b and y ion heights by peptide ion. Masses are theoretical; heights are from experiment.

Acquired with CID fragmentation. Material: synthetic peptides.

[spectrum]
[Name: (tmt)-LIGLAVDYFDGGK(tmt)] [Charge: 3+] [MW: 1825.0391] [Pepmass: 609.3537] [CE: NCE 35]
MZ | RA | label
----- | ----- | -----
343.254 | 2 | b1
376.276 | 43 | y1
433.297 | 32 | y2
456.338 | 22 | b2
458.242 | 10 | y6(2+)
490.319 | 100 | y3
513.360 | 4 | b3
515.756 | 6 | y7(2+)
565.290 | 7 | y8(2+)
600.809 | 4 | y9(2+)
605.346 | 7 | y4
626.444 | 13 | b4
685.861 | 1 | y11(2+)
697.481 | 59 | b5
752.414 | 20 | y5
796.549 | 31 | b6
911.576 | 45 | b7
915.477 | 2 | y6
1030.504 | 2 | y7
1074.640 | 23 | b8

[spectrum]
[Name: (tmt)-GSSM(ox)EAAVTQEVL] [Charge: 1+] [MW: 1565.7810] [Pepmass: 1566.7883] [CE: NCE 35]
MZ | RA | label
----- | ----- | -----
461.256 | 3 | b3
608.291 | 3 | b4
737.334 | 17 | b5
808.371 | 24 | b6
879.408 | 47 | b7
978.476 | 67 | b8
1079.524 | 19 | b9
1207.583 | 26 | b10
1336.625 | 87 | b11
1435.694 | 100 | b12

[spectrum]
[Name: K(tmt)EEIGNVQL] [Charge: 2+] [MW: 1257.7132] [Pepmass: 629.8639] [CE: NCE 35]
MZ | RA | label
----- | ----- | -----
260.160 | 26 | y2
359.229 | 12 | y3
473.272 | 18 | y4
487.308 | 15 | b2
500.287 | 94 | b7(2+)
530.293 | 12 | y5
564.317 | 94 | b8(2+)
643.377 | 9 | y6
729.434 | 29 | b4
772.420 | 6 | y7
786.456 | 6 | b5
900.499 | 18 | b6
901.463 | 9 | y8
999.567 | 100 | b7

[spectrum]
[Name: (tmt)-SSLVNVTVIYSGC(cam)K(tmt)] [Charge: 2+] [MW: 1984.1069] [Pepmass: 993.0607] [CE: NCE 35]
MZ | RA | label
----- | ----- | -----
317.202 | 5 | b1
376.276 | 35 | y1
404.234 | 20 | b2
517.318 | 37 | b3
536.306 | 10 | y2
578.815 | 2 | y8(2+)
593.328 | 25 | y3
616.387 | 44 | b4
680.360 | 49 | y4
685.371 | 1 | y10(2+)
730.430 | 64 | b5
734.905 | 3 | y11(2+)
791.447 | 2 | y12(2+)
829.498 | 65 | b6
843.423 | 90 | y5
930.546 | 41 | b7
956.507 | 100 | y6
1029.614 | 35 | b8
1055.576 | 36 | y7
1142.698 | 47 | b9
1156.623 | 91 | y8
1255.692 | 21 | y9
1305.762 | 19 | b10
1369.735 | 60 | y10
1392.794 | 10 | b11
1449.815 | 2 | b12
1468.803 | 24 | y11
1581.887 | 4 | y12
1609.846 | 6 | b13
1668.919 | 7 | y13

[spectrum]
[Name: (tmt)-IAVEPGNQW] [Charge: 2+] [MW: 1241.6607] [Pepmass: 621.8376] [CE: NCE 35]
MZ | RA | label
----- | ----- | -----
205.097 | 4 | y1
333.156 | 4 | y2
343.254 | 5 | b1
414.291 | 4 | b2
504.220 | 1 | y4
513.360 | 19 | b3
601.273 | 76 | y5
642.402 | 100 | b4
730.315 | 14 | y6
796.477 | 2 | b6
829.384 | 2 | y7
900.421 | 3 | y8
910.520 | 8 | b7
1038.578 | 14 | b8

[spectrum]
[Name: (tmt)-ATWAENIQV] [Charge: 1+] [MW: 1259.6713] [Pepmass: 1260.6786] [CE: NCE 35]
MZ | RA | label
----- | ----- | -----
402.255 | 3 | b2
588.334 | 10 | b3
659.371 | 14 | b4
788.414 | 28 | b5
902.457 | 61 | b6
1015.541 | 100 | b7
1143.600 | 64 | b8

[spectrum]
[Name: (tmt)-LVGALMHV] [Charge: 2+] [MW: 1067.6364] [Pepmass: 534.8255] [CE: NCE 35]
MZ | RA | label
----- | ----- | -----
255.145 | 24 | y2
343.254 | 2 | b1
386.186 | 6 | y3
442.323 | 3 | b2
476.286 | 100 | b7(2+)
499.344 | 6 | b3
570.381 | 8 | b4
627.328 | 2 | y6
683.465 | 34 | b5
726.397 | 2 | y7
814.506 | 100 | b6

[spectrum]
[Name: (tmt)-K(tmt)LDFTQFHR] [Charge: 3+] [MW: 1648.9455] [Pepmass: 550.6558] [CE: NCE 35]
MZ | RA | label
----- | ----- | -----
175.119 | 12 | y1
230.127 | 9 | y3(2+)
294.218 | 8 | b1(2+)
312.178 | 2 | y2
344.680 | 6 | y5(2+)
350.760 | 4 | b2(2+)
408.273 | 100 | b3(2+)
418.214 | 1 | y6(2+)
459.246 | 4 | y3
475.728 | 1 | y7(2+)
481.807 | 4 | b4(2+)
532.331 | 12 | b5(2+)
587.305 | 9 | y4
596.361 | 32 | b6(2+)
669.895 | 22 | b7(2+)
688.353 | 5 | y5
700.512 | 2 | b2
738.424 | 35 | b8(2+)
815.539 | 5 | b3
835.421 | 35 | y6
950.448 | 2 | y7
962.608 | 1 | b4
1063.532 | 3 | y8
1191.714 | 1 | b6
1338.782 | 4 | b7

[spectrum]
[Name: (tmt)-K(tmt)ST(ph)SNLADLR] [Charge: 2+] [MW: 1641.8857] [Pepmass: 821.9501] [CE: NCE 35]
MZ | RA | label
----- | ----- | -----
288.203 | 88 | y2
403.230 | 5 | y3
474.267 | 4 | y4
585.320 | 3 | b6(2+)
587.428 | 18 | b1
620.839 | 5 | b7(2+)
674.460 | 5 | b2
678.352 | 4 | b8(2+)
701.394 | 8 | y6
734.894 | 10 | b9(2+)
788.426 | 71 | y7
855.474 | 1 | b3
1056.549 | 10 | b5
1169.633 | 6 | b6
1240.670 | 13 | b7
1355.697 | 100 | b8
1468.781 | 7 | b9

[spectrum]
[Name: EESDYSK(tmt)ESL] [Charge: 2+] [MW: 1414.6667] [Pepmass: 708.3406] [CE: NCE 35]
MZ | RA | label
----- | ----- | -----
219.134 | 5 | y2
259.092 | 3 | b2
346.124 | 2 | b3
348.177 | 8 | y3
396.737 | 3 | y5(2+)
461.151 | 5 | b4
478.269 | 9 | y6(2+)
534.756 | 8 | b7(2+)
535.782 | 8 | y7(2+)
579.298 | 40 | y8(2+)
599.277 | 46 | b8(2+)
624.215 | 29 | b5
642.793 | 100 | b9(2+)
643.819 | 45 | y9(2+)
792.466 | 68 | y5
955.530 | 19 | y6
1068.505 | 25 | b7
1070.557 | 8 | y7
1157.589 | 14 | y8
1197.547 | 9 | b8

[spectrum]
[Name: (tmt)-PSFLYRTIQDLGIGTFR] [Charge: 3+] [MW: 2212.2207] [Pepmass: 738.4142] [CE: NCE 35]
MZ | RA | label
----- | ----- | -----
322.187 | 1 | y2
414.255 | 3 | b2
423.235 | 2 | y3
439.740 | 1 | y8(2+)
480.257 | 7 | y4
497.290 | 11 | b6(2+)
503.769 | 2 | y9(2+)
547.813 | 5 | b7(2+)
560.311 | 3 | y10(2+)
561.323 | 7 | b3
593.341 | 4 | y5
604.355 | 7 | b8(2+)
610.835 | 2 | y11(2+)
650.362 | 17 | y6
668.385 | 16 | b9(2+)
674.407 | 20 | b4
688.886 | 7 | y12(2+)
725.898 | 100 | b10(2+)
763.446 | 90 | y7
770.418 | 5 | y13(2+)
782.440 | 9 | b11(2+)
810.951 | 17 | b12(2+)
826.960 | 7 | y14(2+)
837.471 | 8 | b5
867.493 | 11 | b13(2+)
878.473 | 13 | y8
896.004 | 18 | b14(2+)
900.494 | 8 | y15(2+)
944.010 | 7 | y16(2+)
946.528 | 15 | b15(2+)
993.572 | 34 | b6
1006.532 | 16 | y9
1020.062 | 18 | b16(2+)
1119.616 | 5 | y10
1207.704 | 1 | b8
1220.663 | 7 | y11

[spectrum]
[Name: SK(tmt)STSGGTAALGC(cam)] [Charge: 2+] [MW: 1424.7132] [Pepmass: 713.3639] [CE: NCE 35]
MZ | RA | label
----- | ----- | -----
236.070 | 26 | y2
349.154 | 37 | y3
420.191 | 24 | y4
445.297 | 22 | b2
468.253 | 4 | b8(2+)
491.228 | 13 | y5
503.772 | 6 | b9(2+)
532.329 | 11 | b3
539.291 | 35 | b10(2+)
592.276 | 11 | y6
595.833 | 80 | b11(2+)
624.343 | 70 | b12(2+)
633.377 | 30 | b4
649.297 | 15 | y7
669.848 | 26 | y12(2+)
706.319 | 4 | y8
720.409 | 9 | b5
777.430 | 9 | b6
793.351 | 7 | y9
834.452 | 9 | b7
894.399 | 6 | y10
935.500 | 26 | b8
981.431 | 13 | y11
1006.537 | 61 | b9
1077.574 | 100 | b10
1190.658 | 57 | b11
1247.679 | 17 | b12

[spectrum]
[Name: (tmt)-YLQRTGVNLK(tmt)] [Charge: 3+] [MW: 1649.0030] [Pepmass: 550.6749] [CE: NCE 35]
MZ | RA | label
----- | ----- | -----
376.276 | 100 | y1
393.234 | 26 | b1
395.742 | 47 | b4(2+)
446.266 | 11 | b5(2+)
474.777 | 16 | b6(2+)
489.360 | 47 | y2
506.318 | 32 | b2
508.824 | 5 | y7(2+)
524.311 | 21 | b7(2+)
572.854 | 16 | y8(2+)
581.333 | 58 | b8(2+)
603.403 | 74 | y3
629.396 | 95 | y9(2+)
634.376 | 26 | b3
637.875 | 26 | b9(2+)
702.471 | 21 | y4
759.493 | 32 | y5
860.540 | 32 | y6

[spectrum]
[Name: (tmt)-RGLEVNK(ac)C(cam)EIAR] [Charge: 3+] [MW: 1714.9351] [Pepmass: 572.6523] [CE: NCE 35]
MZ | RA | label
----- | ----- | -----
175.119 | 13 | y1
193.639 | 4 | b1(2+)
222.150 | 5 | b2(2+)
244.645 | 1 | y4(2+)
246.156 | 9 | y2
278.692 | 4 | b3(2+)
324.660 | 2 | y5(2+)
343.213 | 64 | b4(2+)
359.240 | 32 | y3
386.271 | 5 | b1
392.748 | 7 | b5(2+)
409.713 | 12 | y6(2+)
443.293 | 4 | b2
449.769 | 29 | b6(2+)
466.735 | 3 | y7(2+)
488.283 | 25 | y4
516.269 | 4 | y8(2+)
534.822 | 14 | b7(2+)
556.377 | 10 | b3
580.790 | 1 | y9(2+)
614.837 | 28 | b8(2+)
637.332 | 3 | y10(2+)
648.313 | 38 | y5
665.843 | 18 | y11(2+)
679.358 | 100 | b9(2+)
685.419 | 10 | b4
735.900 | 35 | b10(2+)
784.488 | 7 | b5
818.419 | 15 | y6
898.531 | 10 | b6
932.462 | 9 | y7
1031.530 | 7 | y8